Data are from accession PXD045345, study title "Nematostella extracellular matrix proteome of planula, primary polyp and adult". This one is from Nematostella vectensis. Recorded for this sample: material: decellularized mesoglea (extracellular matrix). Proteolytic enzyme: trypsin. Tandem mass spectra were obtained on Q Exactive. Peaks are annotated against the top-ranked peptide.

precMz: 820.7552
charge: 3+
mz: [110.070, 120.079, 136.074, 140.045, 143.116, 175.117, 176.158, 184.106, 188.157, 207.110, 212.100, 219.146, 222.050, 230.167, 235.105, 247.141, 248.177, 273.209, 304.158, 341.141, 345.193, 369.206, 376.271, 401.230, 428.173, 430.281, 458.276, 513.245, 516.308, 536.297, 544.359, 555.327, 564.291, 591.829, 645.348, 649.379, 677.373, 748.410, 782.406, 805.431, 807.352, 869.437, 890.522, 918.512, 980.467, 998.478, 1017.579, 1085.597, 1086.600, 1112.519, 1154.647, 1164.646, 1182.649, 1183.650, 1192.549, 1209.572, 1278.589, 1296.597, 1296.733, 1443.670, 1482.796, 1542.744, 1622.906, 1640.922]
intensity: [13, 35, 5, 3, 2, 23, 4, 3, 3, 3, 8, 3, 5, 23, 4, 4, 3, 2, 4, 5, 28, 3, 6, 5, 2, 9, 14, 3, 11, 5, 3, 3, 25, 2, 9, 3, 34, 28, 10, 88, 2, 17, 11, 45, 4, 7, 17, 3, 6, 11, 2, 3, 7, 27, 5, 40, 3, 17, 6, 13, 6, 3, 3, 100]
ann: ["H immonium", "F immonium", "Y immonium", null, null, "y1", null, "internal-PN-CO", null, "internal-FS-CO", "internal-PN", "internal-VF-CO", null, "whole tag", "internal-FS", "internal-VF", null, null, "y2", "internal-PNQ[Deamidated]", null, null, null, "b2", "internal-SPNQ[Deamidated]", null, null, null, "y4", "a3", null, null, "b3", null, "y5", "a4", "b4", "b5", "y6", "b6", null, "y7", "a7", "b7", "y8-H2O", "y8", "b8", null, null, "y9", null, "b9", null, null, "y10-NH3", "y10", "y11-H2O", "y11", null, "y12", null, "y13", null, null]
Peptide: [TMT6plex]-GNYLAGLVFSPNQ[Deamidated]SHELVER [0.98]
Modifications: a TMT 6/10/11-plex tag on the N-terminus and deamidation on Q13 | Monoisotopic mass: 2459.2648 Da | Mass error: -8.5 ppm | Share of listed intensity explained: 68% | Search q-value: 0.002 | Source protein: FERM domain-containing protein (NEMVEDRAFT_v1g21807, A7SJJ3) | Location: 121-140 | Organism: Nematostella vectensis | Order taken from the database: G1-N2, L17-V18